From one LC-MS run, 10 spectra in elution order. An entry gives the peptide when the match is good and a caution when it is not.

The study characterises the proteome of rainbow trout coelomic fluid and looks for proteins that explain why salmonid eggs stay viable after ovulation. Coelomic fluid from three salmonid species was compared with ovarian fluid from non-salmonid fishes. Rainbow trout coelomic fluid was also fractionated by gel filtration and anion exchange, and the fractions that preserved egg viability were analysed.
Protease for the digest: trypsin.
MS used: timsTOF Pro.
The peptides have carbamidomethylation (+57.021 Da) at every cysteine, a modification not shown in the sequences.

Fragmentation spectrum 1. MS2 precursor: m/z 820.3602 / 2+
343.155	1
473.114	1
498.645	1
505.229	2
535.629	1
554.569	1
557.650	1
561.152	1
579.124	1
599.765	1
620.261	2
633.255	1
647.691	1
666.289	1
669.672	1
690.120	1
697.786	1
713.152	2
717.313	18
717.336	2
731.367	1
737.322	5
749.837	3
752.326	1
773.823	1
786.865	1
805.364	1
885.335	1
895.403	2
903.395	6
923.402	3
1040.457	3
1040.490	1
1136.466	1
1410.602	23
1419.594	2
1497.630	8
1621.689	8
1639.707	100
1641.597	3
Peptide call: AASPDGTHWPDSENR
Assignment confidence: 99%
Explained peaks: 505.229 = y4; 599.765 = y10 2+; 620.261 = y5; 717.313 = y6; 737.322 = b8; 895.403 = a9; 903.395 = y7; 923.402 = b9; 1040.457 = y8; 1410.602 = y12; 1497.630 = y13; 1639.707 = precursor

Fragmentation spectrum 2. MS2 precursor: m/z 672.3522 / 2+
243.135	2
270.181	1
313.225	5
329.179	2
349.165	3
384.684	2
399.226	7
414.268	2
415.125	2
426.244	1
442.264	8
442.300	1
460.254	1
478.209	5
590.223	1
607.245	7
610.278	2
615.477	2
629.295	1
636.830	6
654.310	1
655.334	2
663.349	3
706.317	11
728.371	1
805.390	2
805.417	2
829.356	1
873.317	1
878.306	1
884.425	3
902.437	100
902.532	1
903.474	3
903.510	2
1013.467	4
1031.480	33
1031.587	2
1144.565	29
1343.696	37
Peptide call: KEIAPEESERR
Assignment confidence: 75%
Explained peaks: 414.268 = a4; 442.264 = b4; 460.254 = y3; 663.349 = precursor-H2O 2+; 805.390 = y6; 884.425 = b8; 902.437 = y7; 1013.467 = b9

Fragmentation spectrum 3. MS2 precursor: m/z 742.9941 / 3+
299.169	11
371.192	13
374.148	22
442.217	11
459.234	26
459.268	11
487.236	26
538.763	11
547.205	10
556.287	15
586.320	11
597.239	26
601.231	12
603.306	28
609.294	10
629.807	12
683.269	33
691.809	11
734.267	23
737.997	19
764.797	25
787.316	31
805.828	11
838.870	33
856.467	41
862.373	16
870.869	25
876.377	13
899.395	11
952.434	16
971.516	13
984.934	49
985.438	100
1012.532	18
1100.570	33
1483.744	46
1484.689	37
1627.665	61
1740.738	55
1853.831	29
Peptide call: CVNIIVVGDHGM[Oxidation]EEAHCDR
Assignment confidence: 90%
Explained peaks: 371.192 = VVGD internal; 374.148 = b3; 487.236 = b4; 764.797 = y13 2+; 787.316 = y6; 805.828 = y14-NH3 2+; 838.870 = y15-CH4SO 2+; 862.373 = y15-NH3 2+; 870.869 = y15 2+; 1627.665 = y14; 1740.738 = y15; 1853.831 = y16

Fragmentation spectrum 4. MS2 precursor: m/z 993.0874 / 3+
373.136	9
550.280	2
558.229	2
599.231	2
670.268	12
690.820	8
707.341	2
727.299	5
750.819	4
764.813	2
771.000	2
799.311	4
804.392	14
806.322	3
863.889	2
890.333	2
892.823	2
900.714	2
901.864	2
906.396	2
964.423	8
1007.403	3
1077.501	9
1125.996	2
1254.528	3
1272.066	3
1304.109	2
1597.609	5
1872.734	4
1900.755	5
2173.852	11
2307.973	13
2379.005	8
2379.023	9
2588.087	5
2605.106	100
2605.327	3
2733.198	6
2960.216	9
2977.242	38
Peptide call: DEQPEAGGCTHASEQM[Oxidation]GVLCPTGCELK
Assignment confidence: 90%
Explained peaks: 373.136 = b3; 599.231 = b5; 670.268 = b6; 690.820 = y12 2+; 707.341 = y6; 727.299 = b7; 799.311 = b15 2+; 804.392 = y7; 892.823 = b17-NH3 2+; 964.423 = y8; 1007.403 = b19 2+; 1077.501 = y9; 1125.996 = y20 2+; 1254.528 = y23 2+; 1597.609 = b15; 1900.755 = b18; 2173.852 = b20; 2307.973 = y21; 2379.023 = y22; 2588.087 = y24-NH3; 2605.106 = y24; 2733.198 = y25; 2977.242 = precursor

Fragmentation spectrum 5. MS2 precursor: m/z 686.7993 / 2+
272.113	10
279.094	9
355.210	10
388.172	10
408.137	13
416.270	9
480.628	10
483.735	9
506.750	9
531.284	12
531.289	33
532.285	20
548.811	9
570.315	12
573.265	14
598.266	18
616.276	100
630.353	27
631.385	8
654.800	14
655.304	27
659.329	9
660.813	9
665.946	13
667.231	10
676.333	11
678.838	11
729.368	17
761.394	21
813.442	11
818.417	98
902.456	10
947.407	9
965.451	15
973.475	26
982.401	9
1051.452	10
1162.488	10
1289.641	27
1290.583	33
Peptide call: YDEM[Oxidation]GMVDAVAR
Assignment confidence: 99%
Explained peaks: 279.094 = b2; 408.137 = b3; 531.289 = y5; 630.353 = y6; 761.394 = y7; 818.417 = y8; 965.451 = y9

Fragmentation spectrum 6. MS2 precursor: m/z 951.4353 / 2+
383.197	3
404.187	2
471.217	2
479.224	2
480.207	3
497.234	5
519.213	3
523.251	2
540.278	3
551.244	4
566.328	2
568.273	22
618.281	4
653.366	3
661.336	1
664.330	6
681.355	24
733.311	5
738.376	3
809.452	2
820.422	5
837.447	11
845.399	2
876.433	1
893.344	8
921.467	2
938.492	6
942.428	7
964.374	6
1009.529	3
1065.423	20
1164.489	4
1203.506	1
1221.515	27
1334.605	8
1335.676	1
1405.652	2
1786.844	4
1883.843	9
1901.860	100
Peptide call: DPLGNAIGVTACDVDGDGR
Assignment confidence: 99%
Explained peaks: 383.197 = b4; 404.187 = y4; 479.224 = b5-H2O; 480.207 = b5-NH3; 497.234 = b5; 519.213 = y5; 540.278 = a6; 551.244 = b6-NH3; 566.328 = PLGNAI internal; 568.273 = b6; 618.281 = y6; 664.330 = b7-NH3; 681.355 = b7; 733.311 = y7; 738.376 = b8; 809.452 = a9; 820.422 = b9-NH3; 837.447 = b9; 845.399 = y17 2+; 893.344 = y8; 921.467 = b10-NH3; 938.492 = b10; 942.428 = precursor-H2O 2+; 964.374 = y9; 1009.529 = b11; 1065.423 = y10; 1164.489 = y11; 1203.506 = y12-H2O; 1221.515 = y12; 1334.605 = y13; 1405.652 = y14; 1786.844 = y18; 1901.860 = precursor

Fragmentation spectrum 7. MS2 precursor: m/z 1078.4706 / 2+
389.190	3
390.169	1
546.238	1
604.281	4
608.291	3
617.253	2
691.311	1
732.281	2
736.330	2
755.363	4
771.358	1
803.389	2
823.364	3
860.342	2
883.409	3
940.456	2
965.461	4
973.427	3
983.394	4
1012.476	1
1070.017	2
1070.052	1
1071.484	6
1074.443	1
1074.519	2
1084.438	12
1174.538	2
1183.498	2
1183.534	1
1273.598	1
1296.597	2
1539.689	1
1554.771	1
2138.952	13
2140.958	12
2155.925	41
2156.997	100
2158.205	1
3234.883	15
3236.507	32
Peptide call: MAVDEADQLVTCSMDDTVR
Assignment confidence: 90%
Explained peaks: 617.253 = b6; 732.281 = b7; 736.330 = y6; 823.364 = y7; 860.342 = b8; 973.427 = b9; 983.394 = y8; 1084.438 = y9; 1183.498 = y10; 1296.597 = y11; 1539.689 = y13; 2155.925 = precursor

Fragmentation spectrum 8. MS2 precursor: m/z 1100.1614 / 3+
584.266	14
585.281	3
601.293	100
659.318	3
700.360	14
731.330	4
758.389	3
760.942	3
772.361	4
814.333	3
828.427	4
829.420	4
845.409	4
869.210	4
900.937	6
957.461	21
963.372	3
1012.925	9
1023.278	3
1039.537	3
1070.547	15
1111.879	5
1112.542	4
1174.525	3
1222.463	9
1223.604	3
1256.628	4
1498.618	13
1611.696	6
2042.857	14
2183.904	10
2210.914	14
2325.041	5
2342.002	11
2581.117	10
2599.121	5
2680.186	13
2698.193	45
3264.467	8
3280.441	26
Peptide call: DGSTTDSNGQMQYLLESNTWIEQVPNENK
Assignment confidence: 90%
Explained peaks: 584.266 = y5-NH3; 601.293 = y5; 700.360 = y6; 828.427 = y7; 900.937 = y15 2+; 957.461 = y8; 963.372 = b10; 1070.547 = y9; 1222.463 = b12; 1256.628 = y10; 1498.618 = b14; 1611.696 = b15; 2042.857 = b19; 2210.914 = b20-H2O; 2342.002 = b21; 2581.117 = b23-H2O; 2599.121 = b23; 2680.186 = b24-H2O; 2698.193 = b24

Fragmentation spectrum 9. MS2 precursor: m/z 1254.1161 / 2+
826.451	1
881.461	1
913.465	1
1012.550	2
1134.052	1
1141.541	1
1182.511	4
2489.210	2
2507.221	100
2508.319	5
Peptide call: ILGPNSMLSVLEAPESCGYSLNR
Assignment confidence: 60%
Explained peaks: 826.451 = b8; 913.465 = b9; 1012.550 = b10; 1182.511 = y10; 2507.221 = precursor

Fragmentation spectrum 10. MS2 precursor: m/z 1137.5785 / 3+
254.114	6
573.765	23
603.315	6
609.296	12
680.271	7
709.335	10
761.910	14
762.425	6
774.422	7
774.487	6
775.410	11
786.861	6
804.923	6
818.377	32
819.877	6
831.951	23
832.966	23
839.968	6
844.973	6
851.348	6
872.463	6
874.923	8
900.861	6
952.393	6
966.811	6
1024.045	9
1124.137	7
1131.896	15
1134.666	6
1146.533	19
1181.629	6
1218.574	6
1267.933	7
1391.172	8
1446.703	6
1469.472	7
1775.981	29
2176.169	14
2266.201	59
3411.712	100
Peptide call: VPVLLGVTNHEFGWILPSSFAPPGWSEGFNR
Assignment confidence: 90%
Explained peaks: 573.765 = y10 2+; 609.296 = y11 2+; 709.335 = y6; 775.410 = b14 2+; 818.377 = y15 2+; 831.951 = b15 2+; 874.923 = y16 2+; 1024.045 = b19 2+; 1131.896 = precursor-NH3 3+; 1146.533 = y10; 1181.629 = b22 2+; 1775.981 = b16; 2176.169 = b20-H2O